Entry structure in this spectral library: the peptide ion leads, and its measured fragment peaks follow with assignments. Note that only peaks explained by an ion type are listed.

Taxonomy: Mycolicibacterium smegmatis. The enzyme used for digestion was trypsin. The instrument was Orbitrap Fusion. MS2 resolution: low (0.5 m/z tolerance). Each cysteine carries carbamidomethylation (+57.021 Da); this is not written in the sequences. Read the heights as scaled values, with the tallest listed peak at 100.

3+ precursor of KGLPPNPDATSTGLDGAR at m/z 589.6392
157.14 | 18 <y1-H2O>
175.18 | 38 <y1>
186.12 | 17 <b2>
247.26 | 13 <b5^2>
299.18 | 65 <b3>
303.22 | 100 <y3>
396.30 | 40 <b4>
418.21 | 41 <y4>
419.01 | 14 <y4 M+1>
493.35 | 27 <b5>
496.52 | 20 <b10^2>
531.25 | 33 <y5>
607.39 | 86 <b6>
689.47 | 67 <y7>
776.42 | 79 <y8>
777.37 | 22 <y8 M+1>
791.45 | 14 <y16^2 or a8>
819.51 | 17 <b8>
877.47 | 48 <y9>
878.55 | 14 <y9 M+1>
890.51 | 28 <b9>
948.60 | 27 <y10>
973.59 | 13 <b10-H2O>
How sure: 99%

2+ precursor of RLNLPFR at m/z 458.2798
129.13 | 59 <a1>
157.06 | 20 <y1-H2O>
158.06 | 33 <y1-NH3>
175.10 | 100 <y1>
305.13 | 16 <y2-NH3>
322.14 | 10 <y2>
367.32 | 18 <b3-NH3>
384.26 | 21 <b3>
401.27 | 21 <y3-H2O>
402.20 | 27 <y3-NH3>
419.18 | 19 <y3>
449.73 | 68 <parent-H2O^2>
480.33 | 14 <b4-NH3>
497.31 | 51 <b4>
532.24 | 13 <y4>
646.35 | 16 <y5>
741.38 | 13 <b6>
759.42 | 16 <y6>
How sure: 99%